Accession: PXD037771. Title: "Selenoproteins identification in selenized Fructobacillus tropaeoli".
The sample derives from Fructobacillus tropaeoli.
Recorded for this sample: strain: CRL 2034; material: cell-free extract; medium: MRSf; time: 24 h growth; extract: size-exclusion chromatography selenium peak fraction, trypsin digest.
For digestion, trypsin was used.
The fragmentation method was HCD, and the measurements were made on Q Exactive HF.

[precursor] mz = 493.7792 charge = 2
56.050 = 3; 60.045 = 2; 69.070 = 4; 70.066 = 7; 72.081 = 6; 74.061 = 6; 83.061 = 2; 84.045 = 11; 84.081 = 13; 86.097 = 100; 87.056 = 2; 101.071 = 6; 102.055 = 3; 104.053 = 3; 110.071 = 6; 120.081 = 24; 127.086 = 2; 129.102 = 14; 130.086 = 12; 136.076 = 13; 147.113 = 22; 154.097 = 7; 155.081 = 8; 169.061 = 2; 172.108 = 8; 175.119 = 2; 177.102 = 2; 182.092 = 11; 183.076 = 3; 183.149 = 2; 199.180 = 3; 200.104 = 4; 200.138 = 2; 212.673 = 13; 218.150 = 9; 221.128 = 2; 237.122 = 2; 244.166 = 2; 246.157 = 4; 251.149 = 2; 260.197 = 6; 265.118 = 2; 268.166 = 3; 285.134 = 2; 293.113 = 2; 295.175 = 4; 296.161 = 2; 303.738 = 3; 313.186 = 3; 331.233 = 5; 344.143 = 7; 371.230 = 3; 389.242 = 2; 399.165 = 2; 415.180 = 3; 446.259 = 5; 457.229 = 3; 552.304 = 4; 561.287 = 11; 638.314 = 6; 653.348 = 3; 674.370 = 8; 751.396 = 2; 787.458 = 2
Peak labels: 147.113 y1, 218.150 y2, 331.233 y3, 446.259 y4, 561.287 y5, 674.370 y6, 787.458 y7, 200.104 b2, 313.186 b3, 129.102 y1-H2O, 130.086 y1-NH3, 200.138 y2-H2O, 182.092 b2-H2O, 183.076 b2-NH3, 295.175 b3-H2O, 296.161 b3-NH3, 638.314 b6-H2O, 751.396 b7-H2O, 101.071 a1, 172.108 a2, 344.143 int IDD, 415.180 int DDLA, 457.229 int IIDD, 84.045 Q-NH3 immonium, 84.081 K-NH3 immonium, 86.097 L/I immonium
Best match: QAIIDDLAK
Estimated confidence: firm, 99%
Modifications: none
Calculated monoisotopic mass: 985.5444 Da
Precursor error: -0.6 ppm
Cleavages seen: 7 of 8
Species: Fructobacillus tropaeoli
Precursor neutral mass: 985.544 Da
Stretches of unproven order: Q1-A2